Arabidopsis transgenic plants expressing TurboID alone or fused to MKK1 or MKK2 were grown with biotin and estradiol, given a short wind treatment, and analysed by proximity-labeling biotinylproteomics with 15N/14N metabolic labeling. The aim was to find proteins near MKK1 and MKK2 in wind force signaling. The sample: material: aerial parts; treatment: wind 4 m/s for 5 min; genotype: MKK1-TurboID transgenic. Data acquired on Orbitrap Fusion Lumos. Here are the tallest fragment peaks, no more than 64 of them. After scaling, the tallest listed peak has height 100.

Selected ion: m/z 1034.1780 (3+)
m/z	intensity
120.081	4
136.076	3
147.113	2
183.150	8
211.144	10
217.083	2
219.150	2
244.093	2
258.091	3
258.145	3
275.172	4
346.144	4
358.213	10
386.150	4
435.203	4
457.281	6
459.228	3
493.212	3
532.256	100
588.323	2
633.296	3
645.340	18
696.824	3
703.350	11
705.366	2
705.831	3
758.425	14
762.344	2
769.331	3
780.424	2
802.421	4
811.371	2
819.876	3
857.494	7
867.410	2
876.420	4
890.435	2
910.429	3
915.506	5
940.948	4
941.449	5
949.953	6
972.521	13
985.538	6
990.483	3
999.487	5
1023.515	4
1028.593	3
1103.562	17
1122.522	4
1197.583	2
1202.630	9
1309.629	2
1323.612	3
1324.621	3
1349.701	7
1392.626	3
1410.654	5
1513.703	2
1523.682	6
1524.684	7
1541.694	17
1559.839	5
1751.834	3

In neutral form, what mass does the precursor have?
Using (m/z − 1.00728) × 3, the mass is 3099.512 Da.

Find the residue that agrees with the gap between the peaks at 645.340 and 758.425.
The spacing of 113.085 matches leucine or isoleucine (L/I), whose residue mass is 113.084.

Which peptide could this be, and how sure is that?
SEQDTLVHLGNESMPLFVMDVIIPC[Carbamidomethyl]QK (99%)

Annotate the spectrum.
147.113 = y1 | 275.172 = y2 | 435.203 = y3 | 532.256 = y4 | 645.340 = y5 | 758.425 = y6 | 857.494 = y7 | 972.521 = y8 | 1103.562 = y9 | 1202.630 = y10 | 1349.701 = y11 | 1559.839 = y13 | 780.424 = y13^2 | 217.083 = b2 | 910.429 = b8 | 1023.515 = b9 | 1323.612 = b12 | 1410.654 = b13 | 705.831 = b13^2 | 1541.694 = b14 | 819.876 = b15^2 | 1751.834 = b16 | 876.420 = b16^2 | 949.953 = b17^2 | 999.487 = b18^2 | 1122.522 = b20^2 | 258.145 = y2-NH3 | 696.824 = b13-H2O^2 | 1523.682 = b14-H2O | 762.344 = b14-H2O^2 | 811.371 = b15-NH3^2 | 867.410 = b16-H2O^2 | 940.948 = b17-H2O^2 | 941.449 = b17-NH3^2 | 990.483 = b18-H2O^2 | 1513.703 = a14 | 183.150 = int(PL-CO) | 211.144 = int(PL) | 244.093 = int(QD) | 258.091 = int(PC[Carbamidomethyl]) | 346.144 = int(VMD) | 358.213 = int(PLF) | 386.150 = int(PC[Carbamidomethyl]Q) | 457.281 = int(PLFV) | 459.228 = int(MDVI) | 493.212 = int(FVMD) | 588.323 = int(PLFVM) | 703.350 = int(PLFVMD) | 120.081 = F immonium | 1324.621 = b12 M+1 | 1524.684 = b14-H2O M+1

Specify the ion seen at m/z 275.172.
The identity of the m/z 275.172 peak is y2: the last 2 residues (QK), charge 1+.

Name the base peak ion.
The annotation at m/z 532.256 is y4, which stands for the last 4 residues (PCQK), charge 1+.

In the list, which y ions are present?
y1, y2, y3, y4, y5, y6, y7, y8, y9, y10, y11 and y13.

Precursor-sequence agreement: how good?
The theoretical m/z is 1034.1766, which gives an error of +1.4 ppm.